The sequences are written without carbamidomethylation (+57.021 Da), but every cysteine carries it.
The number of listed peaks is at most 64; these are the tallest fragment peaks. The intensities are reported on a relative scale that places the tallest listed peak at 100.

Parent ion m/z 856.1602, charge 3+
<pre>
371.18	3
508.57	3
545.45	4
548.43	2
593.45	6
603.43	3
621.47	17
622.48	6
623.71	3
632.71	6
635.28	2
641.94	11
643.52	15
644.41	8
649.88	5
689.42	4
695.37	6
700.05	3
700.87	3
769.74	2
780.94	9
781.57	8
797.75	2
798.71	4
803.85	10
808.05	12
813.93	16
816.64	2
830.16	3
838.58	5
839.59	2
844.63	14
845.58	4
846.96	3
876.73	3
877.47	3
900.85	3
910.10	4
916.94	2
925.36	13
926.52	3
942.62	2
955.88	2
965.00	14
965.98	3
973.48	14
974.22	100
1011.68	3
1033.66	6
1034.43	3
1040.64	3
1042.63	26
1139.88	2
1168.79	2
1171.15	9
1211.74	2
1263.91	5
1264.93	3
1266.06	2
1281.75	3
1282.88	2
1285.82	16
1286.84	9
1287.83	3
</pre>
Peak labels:
ion	m/z
y5	545.45
y8 +GNK	844.63
y9 +E	973.48
y12 +PSK	1285.82
y12(2+)	643.52
y13(2+) +L	700.05
y16(2+) +PQK	876.73
y17(2+) +P	925.36
y22(2+)	1171.15
y22(3+)	780.94
b4	371.18
b6 +IH	621.47
b10	1040.64
b11 +K	1168.79
b12 +L	1281.75
b19(2+)	1011.68
b6-H2O	603.43
y18-H2O(2+) or y18-NH3(2+)	965.00
b6 iso1	622.48
y8 iso1	845.58
b12 iso1	1282.88
y12 iso1	1286.84
Call: LISGIHPPPQKLPSKEGNKPSTLK (very strong)
PTMs: none
Theoretical neutral mass: 2565.4643 Da
Explained intensity: 36%
Backbone bonds with an ion: 11 of 23
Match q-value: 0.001
Taxon: Mus musculus

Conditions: Source organism: Mus musculus. Experimental condition: strain: Neuro2A; material: cells; extract: FLAG immunoprecipitate. Enzyme used for proteolysis: trypsin. Instrument of acquisition: LTQ Orbitrap. Fragment tolerance: 0.5 m/z.